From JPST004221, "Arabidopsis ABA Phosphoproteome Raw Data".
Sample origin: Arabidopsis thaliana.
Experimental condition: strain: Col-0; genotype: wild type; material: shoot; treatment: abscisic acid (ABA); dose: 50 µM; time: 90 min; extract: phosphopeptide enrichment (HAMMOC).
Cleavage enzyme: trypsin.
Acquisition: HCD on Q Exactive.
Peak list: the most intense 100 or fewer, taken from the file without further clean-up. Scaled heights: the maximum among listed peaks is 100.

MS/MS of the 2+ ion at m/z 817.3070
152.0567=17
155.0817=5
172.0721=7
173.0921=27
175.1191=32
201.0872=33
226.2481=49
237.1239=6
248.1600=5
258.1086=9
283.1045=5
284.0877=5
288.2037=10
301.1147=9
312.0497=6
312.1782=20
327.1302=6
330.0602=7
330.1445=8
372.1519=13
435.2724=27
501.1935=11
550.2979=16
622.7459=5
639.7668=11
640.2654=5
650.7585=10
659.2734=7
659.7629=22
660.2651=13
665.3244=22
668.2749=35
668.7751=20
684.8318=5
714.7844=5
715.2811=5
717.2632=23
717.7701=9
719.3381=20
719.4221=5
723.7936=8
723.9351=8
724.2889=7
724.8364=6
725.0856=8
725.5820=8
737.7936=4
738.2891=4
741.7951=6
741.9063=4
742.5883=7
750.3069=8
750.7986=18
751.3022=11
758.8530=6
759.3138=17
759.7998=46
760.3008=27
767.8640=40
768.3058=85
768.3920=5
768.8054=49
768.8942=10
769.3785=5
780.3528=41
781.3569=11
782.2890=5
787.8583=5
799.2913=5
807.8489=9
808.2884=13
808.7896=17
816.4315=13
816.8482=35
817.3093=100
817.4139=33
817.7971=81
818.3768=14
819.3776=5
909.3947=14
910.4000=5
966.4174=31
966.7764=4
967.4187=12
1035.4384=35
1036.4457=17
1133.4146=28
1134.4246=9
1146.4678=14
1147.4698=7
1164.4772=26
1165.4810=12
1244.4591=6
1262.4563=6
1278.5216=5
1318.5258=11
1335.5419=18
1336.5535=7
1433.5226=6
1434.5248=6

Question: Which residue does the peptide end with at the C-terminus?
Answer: R = arginine.

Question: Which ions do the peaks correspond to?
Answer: 172.0721 = int(GN), 173.0921 = a(2), 175.1191 = y(1), 201.0872 = b(2), 258.1086 = b(3), 283.1045 = int(EGN-H2O), 288.2037 = y(2), 301.1147 = int(EGN), 372.1519 = b(4), 435.2724 = y(3), 501.1935 = b(5), 550.2979 = y(4), 639.7668 = y(11)-H3PO4++, 640.2654 = y(11)-H3PO4++ isotope, 665.3244 = y(5), 668.2749 = y(12)-H3PO4++, 668.7751 = y(12)-H3PO4++ isotope, 717.2632 = y(12)++, 717.7701 = y(12)++ isotope, 780.3528 = y(6), 781.3569 = y(6) isotope, 808.7896 = p-NH3++, 817.3093 = p++, 909.3947 = y(7), 910.4000 = y(7) isotope, 966.4174 = y(8), 967.4187 = y(8) isotope, 1035.4384 = y(9)-H3PO4, 1036.4457 = y(9)-H3PO4 isotope, 1133.4146 = y(9), 1134.4246 = y(9) isotope, 1164.4772 = y(10)-H3PO4, 1165.4810 = y(10)-H3PO4 isotope, 1262.4563 = y(10), 1278.5216 = y(11)-H3PO4, 1335.5419 = y(12)-H3PO4, 1336.5535 = y(12)-H3PO4 isotope, 1433.5226 = y(12), 1434.5248 = y(12) isotope

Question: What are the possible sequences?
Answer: AEGNES[Phospho]GEDDDFLR, 99%